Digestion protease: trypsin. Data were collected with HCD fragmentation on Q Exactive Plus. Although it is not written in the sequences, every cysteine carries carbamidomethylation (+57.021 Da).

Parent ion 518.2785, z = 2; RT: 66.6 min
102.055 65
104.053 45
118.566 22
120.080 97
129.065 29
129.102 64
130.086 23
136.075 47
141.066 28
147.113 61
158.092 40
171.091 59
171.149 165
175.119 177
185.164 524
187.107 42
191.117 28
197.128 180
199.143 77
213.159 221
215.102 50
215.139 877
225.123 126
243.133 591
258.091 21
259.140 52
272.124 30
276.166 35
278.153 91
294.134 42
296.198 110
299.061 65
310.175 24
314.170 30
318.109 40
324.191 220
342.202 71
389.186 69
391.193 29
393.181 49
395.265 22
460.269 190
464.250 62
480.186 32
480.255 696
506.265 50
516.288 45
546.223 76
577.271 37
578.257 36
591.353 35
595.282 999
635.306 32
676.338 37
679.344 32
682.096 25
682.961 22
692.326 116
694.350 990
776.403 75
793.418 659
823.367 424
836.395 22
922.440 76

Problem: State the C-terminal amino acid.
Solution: Arginine, R.

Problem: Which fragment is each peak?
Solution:
175.12: y1 +R
276.17: y2 +T
480.26: y4 +GF
595.28: y5 +D
694.35: y6 +V
793.42: y7 +V
243.13: b2 +EL
342.20: b3 +V
158.09: y1-NH3
259.14: y2-NH3
577.27: y5-H2O
578.26: y5-NH3
676.34: y6-H2O
225.12: b2-H2O
324.19: b3-H2O
102.06: a1
215.14: a2
171.15: internal VV-CO
185.16: internal LV-CO
187.11: internal VD-CO
199.14: internal VV
213.16: internal LV
215.10: internal VD
272.12: internal VDG
314.17: internal VVD
120.08: F immonium

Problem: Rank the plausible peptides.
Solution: ELVVDGFTR
P(correct): 99%

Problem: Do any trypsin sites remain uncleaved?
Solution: Missed sites: 0.

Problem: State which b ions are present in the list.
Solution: b2 and b3.